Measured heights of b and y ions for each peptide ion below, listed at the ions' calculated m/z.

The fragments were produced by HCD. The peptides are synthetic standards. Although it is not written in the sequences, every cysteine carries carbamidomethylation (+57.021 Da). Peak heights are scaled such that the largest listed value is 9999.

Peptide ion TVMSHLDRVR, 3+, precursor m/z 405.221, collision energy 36
175.119, 6059 = y1
201.123, 2529 = b2
215.648, 809 = y3++
274.187, 1681 = y2
329.703, 890 = y5++
398.233, 3164 = y6++
430.288, 2622 = y3
441.749, 6664 = y7++
507.269, 9999 = y8++
545.315, 702 = y4
556.803, 741 = y9++
658.399, 795 = y5

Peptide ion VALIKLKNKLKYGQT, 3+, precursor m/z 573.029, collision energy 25
120.066, 2203 = y1
171.113, 5795 = b2
248.124, 197 = y2
284.197, 2837 = b3
305.146, 140 = y3
383.781, 103 = b7++
397.281, 688 = b4
419.245, 327 = y7++
440.803, 385 = b8++
468.209, 330 = y4
476.267, 1733 = y8++
504.850, 2649 = b9++
596.304, 1120 = y5
596.856, 1600 = y10++
625.440, 433 = b11++
638.460, 486 = b6
660.904, 5185 = y11++
706.971, 332 = b12++
709.388, 2015 = y6
717.446, 5956 = y12++
735.482, 367 = b13++
773.988, 9999 = y13++
799.511, 3227 = b14++
809.506, 4597 = y14++
837.483, 377 = y7
880.598, 191 = b8
951.526, 375 = y8
1192.705, 132 = y10

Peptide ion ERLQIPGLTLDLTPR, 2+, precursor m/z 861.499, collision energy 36
175.119, 2732 = y1
272.172, 3305 = y2
286.151, 1600 = b2
399.235, 788 = b3
486.303, 9975 = y4
527.294, 881 = b4
640.378, 3076 = b5
794.452, 706 = b7
796.978, 3637 = y14++
907.536, 881 = b8
985.568, 797 = y9
1082.620, 9999 = y10
1195.704, 708 = y11
1236.695, 8666 = b11

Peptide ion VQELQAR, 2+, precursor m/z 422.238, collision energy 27
175.119, 655 = y1
228.134, 2544 = b2
244.153, 263 = y4++
246.156, 895 = y2
357.177, 810 = b3
372.704, 493 = y6++
374.215, 1182 = y3
487.299, 2347 = y4
598.320, 548 = b5
616.341, 9999 = y5
744.400, 1507 = y6

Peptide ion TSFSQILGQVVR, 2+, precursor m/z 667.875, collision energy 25
175.119, 1535 = y1
189.087, 1160 = b2
274.187, 1271 = y2
336.155, 643 = b3
336.214, 14 = y6++
373.256, 1230 = y3
423.187, 909 = b4
456.785, 372 = y8++
500.301, 312 = y9++
501.314, 1034 = y4
551.246, 1495 = b5
558.336, 9999 = y5
573.835, 1479 = y10++
617.351, 151 = y11++
664.330, 2225 = b6
671.420, 9564 = y6
777.414, 1006 = b7
784.504, 4660 = y7
834.436, 164 = b8
912.562, 2063 = y8
962.494, 236 = b9
999.595, 3086 = y9
1061.563, 317 = b10
1146.663, 849 = y10
1160.631, 214 = b11
1233.695, 28 = y11

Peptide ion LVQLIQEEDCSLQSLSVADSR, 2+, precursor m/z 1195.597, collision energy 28
175.119, 629 = y1
213.160, 964 = b2
262.151, 5639 = y2
341.218, 8993 = b3
377.178, 2863 = y3
448.215, 7904 = y4
454.302, 8651 = b4
547.283, 2917 = y5
567.386, 4145 = b5
634.315, 9999 = y6
695.445, 1470 = b6
747.400, 2096 = y7
824.488, 1650 = b7
834.432, 6459 = y8
912.407, 231 = y16++
953.530, 754 = b8
962.490, 3796 = y9
968.949, 107 = y17++
1025.491, 123 = y18++
1068.557, 724 = b9
1075.574, 1571 = y10
1089.521, 467 = y19++
1162.606, 1841 = y11
1228.588, 541 = b10
1315.620, 397 = b11
1322.637, 1492 = y12
1428.704, 275 = b12
1437.664, 1583 = y13
1556.762, 210 = b13
1566.706, 1241 = y14
1695.749, 845 = y15
1823.808, 621 = y16
1936.892, 246 = y17

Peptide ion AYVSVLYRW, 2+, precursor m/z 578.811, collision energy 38
205.097, 245 = y1
235.108, 6596 = b2
319.176, 37 = y4++
334.176, 539 = b3
361.198, 707 = y2
421.208, 270 = b4
520.277, 47 = b5
524.262, 2202 = y3
637.346, 5810 = y4
736.414, 3491 = y5
823.446, 9999 = y6
922.515, 4853 = y7
952.525, 119 = b8
1085.578, 140 = y8

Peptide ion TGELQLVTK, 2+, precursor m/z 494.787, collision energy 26
147.113, 1670 = y1
159.076, 7299 = b2
248.160, 4680 = y2
288.119, 6147 = b3
294.689, 80 = y5++
347.229, 2678 = y3
351.231, 346 = y6++
401.203, 1257 = b4
415.753, 176 = y7++
444.263, 338 = y8++
460.313, 3623 = y4
529.262, 597 = b5
588.372, 5834 = y5
642.346, 696 = b6
701.456, 9999 = y6
741.414, 638 = b7
830.498, 6894 = y7
842.462, 165 = b8
887.520, 6391 = y8